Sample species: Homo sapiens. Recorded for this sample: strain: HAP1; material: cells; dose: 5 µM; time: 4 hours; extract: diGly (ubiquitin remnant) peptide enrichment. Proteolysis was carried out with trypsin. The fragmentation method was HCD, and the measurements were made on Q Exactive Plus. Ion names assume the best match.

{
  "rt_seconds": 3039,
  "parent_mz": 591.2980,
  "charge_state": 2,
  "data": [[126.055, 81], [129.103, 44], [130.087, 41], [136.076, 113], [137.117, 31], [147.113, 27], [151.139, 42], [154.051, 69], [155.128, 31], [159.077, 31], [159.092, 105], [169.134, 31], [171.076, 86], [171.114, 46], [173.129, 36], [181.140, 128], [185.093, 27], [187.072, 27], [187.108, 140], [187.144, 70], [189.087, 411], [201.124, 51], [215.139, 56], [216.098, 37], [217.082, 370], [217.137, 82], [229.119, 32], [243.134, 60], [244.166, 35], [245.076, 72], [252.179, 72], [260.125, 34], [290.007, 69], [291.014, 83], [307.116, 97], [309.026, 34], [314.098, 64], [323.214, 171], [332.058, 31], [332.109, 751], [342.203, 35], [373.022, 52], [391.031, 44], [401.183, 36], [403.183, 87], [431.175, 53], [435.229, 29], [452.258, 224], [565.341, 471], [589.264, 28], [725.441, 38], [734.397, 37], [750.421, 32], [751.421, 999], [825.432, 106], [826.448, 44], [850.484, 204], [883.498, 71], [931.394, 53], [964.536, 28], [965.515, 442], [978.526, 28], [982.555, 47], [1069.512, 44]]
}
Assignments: y1 (181.14); y2 (252.18); y3 (323.21); y4 (452.26); y5 (565.34); y6 (751.42); y7 (850.48); y8 (965.52); b2 (217.08); b3 (332.11); b4 (431.18); y4-NH3 (435.23); y6-NH3 (734.40); b3-H2O (314.10); a2 (189.09); a4 (403.18); internal LE-CO (215.14); internal LE (243.13); internal ED (245.08); internal DVW (401.18); imm. W (159.09)
Candidate: SEDVWLEAAR(+6), 99%
PTMs: a heavy SILAC label on R10; Elemental formula: C45[13C]6H78N14O18; Precursor mass error: -0.5 ppm; Matched intensity: 69%; Species: Homo sapiens